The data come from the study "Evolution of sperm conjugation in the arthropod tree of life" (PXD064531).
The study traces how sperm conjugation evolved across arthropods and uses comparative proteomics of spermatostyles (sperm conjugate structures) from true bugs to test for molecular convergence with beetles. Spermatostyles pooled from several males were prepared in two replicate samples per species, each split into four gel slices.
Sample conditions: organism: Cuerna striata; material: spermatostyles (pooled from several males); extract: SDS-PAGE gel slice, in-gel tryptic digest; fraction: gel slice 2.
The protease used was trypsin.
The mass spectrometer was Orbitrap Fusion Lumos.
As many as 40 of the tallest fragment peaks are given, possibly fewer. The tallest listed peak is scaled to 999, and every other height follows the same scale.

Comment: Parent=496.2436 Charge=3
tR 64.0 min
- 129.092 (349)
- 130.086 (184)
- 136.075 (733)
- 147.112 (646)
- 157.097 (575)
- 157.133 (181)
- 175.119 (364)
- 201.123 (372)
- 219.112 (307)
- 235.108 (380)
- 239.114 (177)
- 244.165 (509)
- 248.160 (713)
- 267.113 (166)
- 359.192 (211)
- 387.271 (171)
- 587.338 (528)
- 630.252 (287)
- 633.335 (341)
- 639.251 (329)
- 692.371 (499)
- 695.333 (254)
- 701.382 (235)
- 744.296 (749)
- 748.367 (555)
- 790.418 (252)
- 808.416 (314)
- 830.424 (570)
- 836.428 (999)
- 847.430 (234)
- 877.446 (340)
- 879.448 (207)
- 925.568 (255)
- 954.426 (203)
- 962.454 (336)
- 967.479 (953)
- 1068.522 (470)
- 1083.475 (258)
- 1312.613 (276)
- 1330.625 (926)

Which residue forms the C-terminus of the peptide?
Lysine, written K.

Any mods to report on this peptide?
No, none.

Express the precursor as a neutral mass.
1485.709 Da; that is (m/z − 1.00728) times 3.

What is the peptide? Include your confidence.
GVDFTHENPLETK
Posterior probability: 99%
Other possibilities: none close

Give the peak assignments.
y8 = 967.479, y11 = 1330.625, y2 = 248.160, y1 = 147.112, b2 = 157.097, y7 = 830.424, y5 = 587.338, y9 = 1068.522, y11-H2O = 1312.613, y6 = 701.382, y3-H2O = 359.192, y1-NH3 = 130.086